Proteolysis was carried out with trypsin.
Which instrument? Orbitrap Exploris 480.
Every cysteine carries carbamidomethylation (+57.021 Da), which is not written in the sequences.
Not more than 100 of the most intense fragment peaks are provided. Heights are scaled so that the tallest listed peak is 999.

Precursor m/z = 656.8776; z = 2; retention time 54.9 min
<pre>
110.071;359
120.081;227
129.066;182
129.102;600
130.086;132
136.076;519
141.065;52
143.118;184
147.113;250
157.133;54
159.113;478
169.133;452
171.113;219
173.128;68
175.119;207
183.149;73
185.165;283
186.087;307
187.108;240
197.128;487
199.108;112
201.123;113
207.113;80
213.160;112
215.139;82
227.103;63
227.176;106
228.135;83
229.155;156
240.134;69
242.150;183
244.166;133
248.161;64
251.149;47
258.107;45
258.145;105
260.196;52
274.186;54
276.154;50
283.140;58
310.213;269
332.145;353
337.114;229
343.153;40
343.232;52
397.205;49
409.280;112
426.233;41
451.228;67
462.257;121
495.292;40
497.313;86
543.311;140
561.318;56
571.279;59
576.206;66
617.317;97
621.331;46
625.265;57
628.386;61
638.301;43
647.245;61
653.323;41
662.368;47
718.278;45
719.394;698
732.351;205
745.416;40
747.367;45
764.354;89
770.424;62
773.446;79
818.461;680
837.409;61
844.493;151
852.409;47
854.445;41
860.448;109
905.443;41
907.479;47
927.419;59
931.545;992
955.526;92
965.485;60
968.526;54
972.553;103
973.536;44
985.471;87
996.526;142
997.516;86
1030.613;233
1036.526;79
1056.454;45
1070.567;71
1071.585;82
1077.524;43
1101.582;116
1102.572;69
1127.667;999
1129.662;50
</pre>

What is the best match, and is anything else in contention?
GQPVLVGTVSVEK
Chance of being right: 0.99

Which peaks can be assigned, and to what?
y(1)-H2O	129.102
y(1)-NH3	130.086
y(1)	147.113
b(2)	186.087
y(2)-H2O	258.145
y(2)	276.154
b(3)	283.140
internal PVL	310.213
internal PVLV	409.280
y(4)	462.257
b(5)	495.292
y(5)-H2O	543.311
y(5)	561.318
y(6)	662.368
y(7)	719.394
y(8)	818.461
y(9)	931.545
y(10)	1030.613
y(11)	1127.667

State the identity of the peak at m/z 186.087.
m/z 186.087 is due to b(2), that is, the first 2 residues (GQ), charge 1+.

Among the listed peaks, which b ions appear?
b2, b3 and b5.